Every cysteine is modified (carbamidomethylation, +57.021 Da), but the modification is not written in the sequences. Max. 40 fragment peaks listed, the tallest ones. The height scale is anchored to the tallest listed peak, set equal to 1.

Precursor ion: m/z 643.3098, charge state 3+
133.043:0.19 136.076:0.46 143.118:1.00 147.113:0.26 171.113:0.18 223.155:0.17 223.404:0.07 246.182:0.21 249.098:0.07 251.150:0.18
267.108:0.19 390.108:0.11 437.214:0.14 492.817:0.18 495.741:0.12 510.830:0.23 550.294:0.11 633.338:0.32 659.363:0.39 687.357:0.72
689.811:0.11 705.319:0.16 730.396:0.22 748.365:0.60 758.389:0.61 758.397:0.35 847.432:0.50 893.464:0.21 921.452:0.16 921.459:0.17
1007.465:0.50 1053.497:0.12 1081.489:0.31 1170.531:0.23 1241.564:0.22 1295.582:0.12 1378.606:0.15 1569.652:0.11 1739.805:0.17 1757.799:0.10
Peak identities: 147.11 (y1) | 246.18 (y2) | 633.34 (y5) | 748.37 (y6) | 847.43 (y7) | 1007.47 (y8) | 1170.53 (y9) | 1241.56 (y10) | 1378.61 (y11) | 689.81 (y11^2+) | 1757.80 (y14) | 171.11 (b2) | 437.21 (b4) | 550.29 (b5) | 687.36 (b6) | 758.40 (b7) | 921.46 (b8) | 1081.49 (b9) | 1295.58 (b11) | 705.32 (b12^2+) | 1569.65 (b13) | 1739.81 (y14-H2O) | 143.12 (a2) | 659.36 (a6) | 730.40 (a7) | 893.46 (a8) | 1053.50 (a9) | 223.16 (HI-CO internal) | 249.10 (EH-H2O internal) | 251.15 (HI internal) | 267.11 (EH internal) | 390.11 (DNC internal) | 133.04 (immonium C(cam)) | 136.08 (immonium Y)
Top candidate: GIEHIHAYCVDNCLVK (confident)
PTMs: only the fixed ones
Molecular formula: C83H130N24O25S2
Theoretical neutral mass: 1926.9080 Da
Precursor mass error: -0.2 ppm
Explained intensity: 87%
Backbone bonds with an ion: 13 of 15
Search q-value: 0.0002
Source protein: UDP-N-acetylglucosamine diphosphorylase (BJF96_g807, A0A2J8F5S4)
Protein's organism: Verticillium dahliae
Measured neutral mass: 1926.908 Da
Order not fixed by the main ion series: G1-I2, E3-H4

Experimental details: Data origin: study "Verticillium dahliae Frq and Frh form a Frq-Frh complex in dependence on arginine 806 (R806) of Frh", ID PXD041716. The sample originates from Verticillium dahliae JR2. Experimental condition: strain: JR2; material: mycelium; medium: simulated xylem medium; time: 2 days; extract: GFP pull-down eluate. The protease here was trypsin. Spectrometer: Q Exactive HF. Where isotope peaks gave a fragment's charge, it was converted to its singly charged m/z.